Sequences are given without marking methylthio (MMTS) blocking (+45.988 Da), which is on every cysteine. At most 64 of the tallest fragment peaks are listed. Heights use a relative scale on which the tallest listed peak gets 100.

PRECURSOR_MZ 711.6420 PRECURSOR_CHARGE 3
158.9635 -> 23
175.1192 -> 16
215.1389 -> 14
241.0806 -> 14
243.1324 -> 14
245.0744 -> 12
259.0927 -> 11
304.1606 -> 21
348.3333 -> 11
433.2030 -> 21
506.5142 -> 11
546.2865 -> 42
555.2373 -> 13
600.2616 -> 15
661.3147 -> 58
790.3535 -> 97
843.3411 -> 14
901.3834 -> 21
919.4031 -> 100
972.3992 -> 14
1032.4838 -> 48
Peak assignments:
m/z 175.1192: y1
m/z 215.1389: int. EL-CO
m/z 241.0806: int. EE-H2O
m/z 243.1324: int. EL
m/z 245.0744: int. ED
m/z 259.0927: int. EE
m/z 304.1606: y2
m/z 433.2030: y3
m/z 546.2865: y4
m/z 600.2616: b5
m/z 661.3147: y5
m/z 790.3535: y6
m/z 843.3411: b7
m/z 901.3834: y7-H2O
m/z 919.4031: y7
m/z 972.3992: b8
m/z 1032.4838: y8
Proposed sequence: IQNEDQDEELEEDLEER
Certainty: almost certain
PTMs: none
Molecular formula: C85H133N23O41
Matched intensity: 90%
Bonds covered: 11 of 16
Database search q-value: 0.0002
Precursor neutral mass: 2131.904 Da

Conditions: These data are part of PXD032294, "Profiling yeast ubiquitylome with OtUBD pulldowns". The sample was sourced from Saccharomyces cerevisiae. Proteolysis: trypsin. What were the spectra measured on? Q Exactive.